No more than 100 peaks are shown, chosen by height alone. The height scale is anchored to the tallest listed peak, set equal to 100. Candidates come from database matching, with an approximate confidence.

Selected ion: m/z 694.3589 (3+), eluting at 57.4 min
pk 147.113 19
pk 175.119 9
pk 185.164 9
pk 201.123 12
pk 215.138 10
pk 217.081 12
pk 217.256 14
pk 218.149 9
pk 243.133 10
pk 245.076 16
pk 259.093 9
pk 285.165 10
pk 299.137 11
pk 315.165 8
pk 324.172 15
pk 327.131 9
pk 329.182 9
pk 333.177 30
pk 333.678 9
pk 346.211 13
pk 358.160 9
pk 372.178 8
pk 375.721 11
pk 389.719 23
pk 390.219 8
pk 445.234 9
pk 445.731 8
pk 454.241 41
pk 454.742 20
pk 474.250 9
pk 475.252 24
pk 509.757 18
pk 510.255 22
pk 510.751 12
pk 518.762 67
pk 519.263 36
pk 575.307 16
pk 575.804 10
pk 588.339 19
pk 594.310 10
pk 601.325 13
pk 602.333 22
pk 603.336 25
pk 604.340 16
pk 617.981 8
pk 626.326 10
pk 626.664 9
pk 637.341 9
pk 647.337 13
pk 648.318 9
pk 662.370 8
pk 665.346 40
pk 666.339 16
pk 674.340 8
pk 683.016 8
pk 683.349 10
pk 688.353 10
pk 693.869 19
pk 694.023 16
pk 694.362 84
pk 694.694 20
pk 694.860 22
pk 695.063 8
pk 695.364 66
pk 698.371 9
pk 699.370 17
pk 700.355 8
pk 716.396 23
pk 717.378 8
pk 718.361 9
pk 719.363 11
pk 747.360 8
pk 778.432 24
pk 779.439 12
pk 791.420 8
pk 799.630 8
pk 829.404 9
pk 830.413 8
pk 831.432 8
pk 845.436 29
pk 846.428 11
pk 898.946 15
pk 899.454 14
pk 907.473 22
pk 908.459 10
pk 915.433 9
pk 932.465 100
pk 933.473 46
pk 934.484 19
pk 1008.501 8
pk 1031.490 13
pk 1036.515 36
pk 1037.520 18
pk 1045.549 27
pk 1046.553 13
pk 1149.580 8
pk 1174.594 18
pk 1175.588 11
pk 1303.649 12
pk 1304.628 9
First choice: QRHATALEELSEQLEQAK (secure)
Elemental formula: C87H145N27O32; Precursor mass error: -0.0 ppm; Share of listed intensity explained: 69%; Bonds covered: 14 of 17; Organism: Mus musculus; Neutral mass: 2080.055 Da; Order not fixed by the main ion series: Q1-R2, H3-T5
Fragment matches:
932.465: y8
694.362: precursor 3+
518.762: b9 2+
933.473: y8 isotope
454.241: b8 2+
665.346: b6
1036.515: b9
519.263: b9 2+ isotope
333.177: b6 2+
845.436: y7
1045.549: y9
778.432: b7
475.252: y4
389.719: b7 2+
716.396: y6
510.255: b9-NH3 2+
907.473: b8
454.742: b8 2+ isotope
694.694: precursor 3+ isotope
588.339: y5
934.484: y8 2nd isotope
147.113: y1
509.757: b9-H2O 2+
1037.520: b9 isotope
1174.594: y10
699.370: y6-NH3
575.307: b10 2+
898.946: y16 2+
324.172: b6-H2O 2+
899.454: y16 2+ isotope
346.211: y3
1046.553: y9 isotope
647.337: b6-H2O
1303.649: y11
779.439: b7 isotope
201.123: y2-NH3
217.081: SE internal
1175.588: y10 isotope
243.133: LE internal
688.353: precursor-H2O 3+
594.310: b5
575.804: b10 2+ isotope
215.138: LE-CO internal
285.165: b2
218.149: y2
915.433: y8-NH3
333.678: b6 2+ isotope
329.182: y3-NH3
445.234: b8-H2O 2+
259.093: EE internal
648.318: b6-NH3
390.219: b7 2+ isotope
445.731: b8-H2O 2+ isotope
674.340: b12-H2O 2+
372.178: LEE internal
747.360: b13 2+
700.355: y12-NH3 2+

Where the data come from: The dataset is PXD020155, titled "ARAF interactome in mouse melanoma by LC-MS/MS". Organism of origin: Mus musculus. Sample details: strain: NRAS-mutated mouse melanoma cells; material: cultured melanoma cells; medium: HAM F-12 with 10% fetal bovine serum; extract: anti-ARAF immunoprecipitation, on-bead tryptic digest. Protease: trypsin. Spectra were acquired by HCD fragmentation; the instrument was Q Exactive HF-X.